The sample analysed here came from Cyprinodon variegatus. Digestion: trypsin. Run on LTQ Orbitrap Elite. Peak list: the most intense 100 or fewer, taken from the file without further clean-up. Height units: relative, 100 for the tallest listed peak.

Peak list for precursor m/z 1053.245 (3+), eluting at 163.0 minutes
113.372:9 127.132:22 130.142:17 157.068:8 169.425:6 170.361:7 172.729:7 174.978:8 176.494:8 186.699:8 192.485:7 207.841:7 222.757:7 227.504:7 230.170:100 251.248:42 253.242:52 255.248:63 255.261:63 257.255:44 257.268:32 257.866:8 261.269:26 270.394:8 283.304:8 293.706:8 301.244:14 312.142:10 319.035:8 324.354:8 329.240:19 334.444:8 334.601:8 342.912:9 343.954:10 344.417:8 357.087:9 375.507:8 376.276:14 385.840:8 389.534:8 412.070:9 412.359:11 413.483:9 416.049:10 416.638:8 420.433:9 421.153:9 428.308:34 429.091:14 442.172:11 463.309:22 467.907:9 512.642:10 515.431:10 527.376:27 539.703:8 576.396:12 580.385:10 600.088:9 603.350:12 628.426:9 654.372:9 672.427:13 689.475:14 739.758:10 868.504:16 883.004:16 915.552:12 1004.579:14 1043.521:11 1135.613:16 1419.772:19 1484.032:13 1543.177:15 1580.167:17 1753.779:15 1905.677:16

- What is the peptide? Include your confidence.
  (+229.16)-VVVFQK(+229.16)PSC(+57.02)PYC(+57.02)VMAEDILSK(+229.16)
Match probability: 99%

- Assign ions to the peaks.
  376.276 → y(1) +K(+229.16)
463.309 → y(2) +S
576.396 → y(3) +L
689.475 → y(4) +I
1004.579 → y(7) +AED
329.240 → b(1) +(+229.16)-V
428.308 → b(2) +V
527.376 → b(3) +V
580.385 → b(6)++ +FQK(+229.16)
672.427 → b(8)++ +PS
301.244 → a(1)
230.170 → intact tag
127.132 → reporter
130.142 → reporter

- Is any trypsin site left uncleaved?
  Zero.

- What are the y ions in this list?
  y1, y2, y3, y4 and y7.

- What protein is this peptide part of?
  Glutaredoxin-1 (A0A3Q2D8X5), residues 15 to 35.